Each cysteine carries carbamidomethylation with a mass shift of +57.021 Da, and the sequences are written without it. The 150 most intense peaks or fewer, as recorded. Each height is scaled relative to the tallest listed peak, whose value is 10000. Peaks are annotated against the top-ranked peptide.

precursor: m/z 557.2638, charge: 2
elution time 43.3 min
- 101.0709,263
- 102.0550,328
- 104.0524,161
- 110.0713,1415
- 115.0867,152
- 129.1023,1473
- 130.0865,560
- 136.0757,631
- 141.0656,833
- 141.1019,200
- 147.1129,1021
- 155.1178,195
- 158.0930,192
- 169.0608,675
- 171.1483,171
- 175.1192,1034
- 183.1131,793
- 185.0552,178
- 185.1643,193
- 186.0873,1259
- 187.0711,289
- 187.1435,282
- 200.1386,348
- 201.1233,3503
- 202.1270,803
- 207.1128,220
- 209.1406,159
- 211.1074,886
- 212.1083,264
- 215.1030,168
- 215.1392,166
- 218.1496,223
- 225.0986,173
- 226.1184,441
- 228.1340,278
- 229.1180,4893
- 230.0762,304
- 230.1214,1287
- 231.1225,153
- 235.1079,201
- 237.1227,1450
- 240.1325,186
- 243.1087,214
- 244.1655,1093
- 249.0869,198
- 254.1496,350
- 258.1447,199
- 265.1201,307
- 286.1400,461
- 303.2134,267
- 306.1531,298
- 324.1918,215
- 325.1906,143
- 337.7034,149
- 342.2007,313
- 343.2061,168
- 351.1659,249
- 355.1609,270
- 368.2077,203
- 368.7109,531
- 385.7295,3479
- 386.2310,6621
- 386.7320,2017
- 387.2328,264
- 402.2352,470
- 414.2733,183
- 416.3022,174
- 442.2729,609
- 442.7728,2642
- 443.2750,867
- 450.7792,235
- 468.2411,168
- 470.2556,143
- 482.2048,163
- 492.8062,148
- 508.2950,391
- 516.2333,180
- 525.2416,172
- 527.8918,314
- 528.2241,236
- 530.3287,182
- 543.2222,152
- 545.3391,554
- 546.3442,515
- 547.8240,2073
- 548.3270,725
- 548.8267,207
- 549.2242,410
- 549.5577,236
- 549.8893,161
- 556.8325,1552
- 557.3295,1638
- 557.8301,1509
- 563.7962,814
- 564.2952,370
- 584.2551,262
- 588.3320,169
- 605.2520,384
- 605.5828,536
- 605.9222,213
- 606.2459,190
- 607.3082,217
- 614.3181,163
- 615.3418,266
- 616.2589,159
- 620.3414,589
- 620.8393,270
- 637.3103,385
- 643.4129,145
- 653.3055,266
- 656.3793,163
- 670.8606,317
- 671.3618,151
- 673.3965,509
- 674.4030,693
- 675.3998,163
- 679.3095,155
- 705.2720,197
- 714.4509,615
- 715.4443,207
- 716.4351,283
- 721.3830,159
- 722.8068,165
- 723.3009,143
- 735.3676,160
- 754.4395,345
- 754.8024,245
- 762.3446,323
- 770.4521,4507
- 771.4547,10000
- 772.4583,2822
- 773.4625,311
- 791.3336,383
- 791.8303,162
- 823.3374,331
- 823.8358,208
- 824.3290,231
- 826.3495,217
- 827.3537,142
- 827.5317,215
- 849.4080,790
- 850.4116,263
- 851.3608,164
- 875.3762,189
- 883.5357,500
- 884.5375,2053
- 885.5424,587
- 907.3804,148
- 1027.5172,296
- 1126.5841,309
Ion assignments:
147.11	y1 +K
244.17	y2 +P
607.31	y5 +TFD
735.37	y6 +Q
849.41	y7 +N
265.12	b2 +TY
129.10	y1-H2O
130.09	y1-NH3
237.12	a2
351.17	a3
101.07	imm. Q
136.08	imm. Y
850.41	y7 13C
Likeliest peptide: TYNQTFDPK
Reliability: fairly high, 90%
Mods: none; Chemical formula: C50H72N12O17; Calculated mass: 1112.5138 Da; Bond coverage: 5 of 8; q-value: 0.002; Observed mass: 1112.513 Da
Probably co-isolated: EVLPQEIKR [z=2] - y1 175.12, b2 229.12, y2 303.21, b3 342.20, y4 545.34, y5 673.40, y6 770.45, y7 883.54

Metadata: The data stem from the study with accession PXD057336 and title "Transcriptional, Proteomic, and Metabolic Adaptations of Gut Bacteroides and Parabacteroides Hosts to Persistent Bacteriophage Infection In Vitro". Proteins were cut into peptides with trypsin. Run on Orbitrap Exploris 480, fragmented with HCD.